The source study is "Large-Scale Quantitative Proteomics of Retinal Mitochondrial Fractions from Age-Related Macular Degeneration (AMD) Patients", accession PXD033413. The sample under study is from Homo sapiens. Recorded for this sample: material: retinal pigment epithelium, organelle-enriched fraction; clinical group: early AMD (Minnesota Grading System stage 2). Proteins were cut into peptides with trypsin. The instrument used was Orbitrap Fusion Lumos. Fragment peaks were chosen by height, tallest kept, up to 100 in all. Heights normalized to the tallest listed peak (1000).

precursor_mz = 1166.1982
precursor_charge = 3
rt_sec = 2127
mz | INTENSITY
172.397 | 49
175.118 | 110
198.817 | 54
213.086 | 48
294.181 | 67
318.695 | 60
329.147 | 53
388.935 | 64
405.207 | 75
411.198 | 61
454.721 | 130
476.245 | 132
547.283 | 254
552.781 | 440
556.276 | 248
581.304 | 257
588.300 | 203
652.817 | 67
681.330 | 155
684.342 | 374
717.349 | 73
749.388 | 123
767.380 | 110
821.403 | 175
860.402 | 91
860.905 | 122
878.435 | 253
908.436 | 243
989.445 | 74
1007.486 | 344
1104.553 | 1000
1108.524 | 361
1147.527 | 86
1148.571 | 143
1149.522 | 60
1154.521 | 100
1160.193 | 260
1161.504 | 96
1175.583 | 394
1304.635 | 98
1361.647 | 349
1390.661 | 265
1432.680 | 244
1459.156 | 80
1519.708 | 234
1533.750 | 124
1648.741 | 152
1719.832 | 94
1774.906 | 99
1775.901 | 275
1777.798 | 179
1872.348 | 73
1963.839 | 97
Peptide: (pyro)-QIAERPAEETGPQEEEGETAGEAPVSHHAATER (confidence 99%)
Modifications: cyclisation to pyroglutamate on the N-terminus | Chemical formula: C144H222N44O58 | Theoretical neutral mass: 3495.5775 Da | Mass error: -1.3 ppm | Intensity explained: 84% | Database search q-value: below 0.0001 | Taxon: Homo sapiens | Stretches of unproven order: Q1-R5, P6-A7, G11-Q13, G17-E18, P24-V25, T31-E32
Peak assignments: 175.118 -> y1; 329.147 -> int(AGEA); 405.207 -> y3; 411.198 -> y7++; 454.721 -> y8++; 476.245 -> y4; 547.283 -> y5; 552.781 -> y10++; 581.304 -> b5; 588.300 -> y11++; 652.817 -> y12++; 681.330 -> y13++; 684.342 -> y6; 749.388 -> b7; 767.380 -> y15++; 821.403 -> y7; 860.402 -> y17++; 860.905 -> y17++ 13C; 878.435 -> b8; 908.436 -> y8; 989.445 -> y19++; 1007.486 -> b9; 1104.553 -> y10; 1108.524 -> b10; 1147.527 -> b11-H2O; 1160.193 -> prec-H2O+++; 1161.504 -> b22++; 1175.583 -> y11; 1304.635 -> y12; 1361.647 -> y13; 1390.661 -> b13; 1432.680 -> y14; 1519.708 -> b14; 1533.750 -> y15; 1648.741 -> b15; 1719.832 -> y17; 1777.798 -> b16; 1963.839 -> b18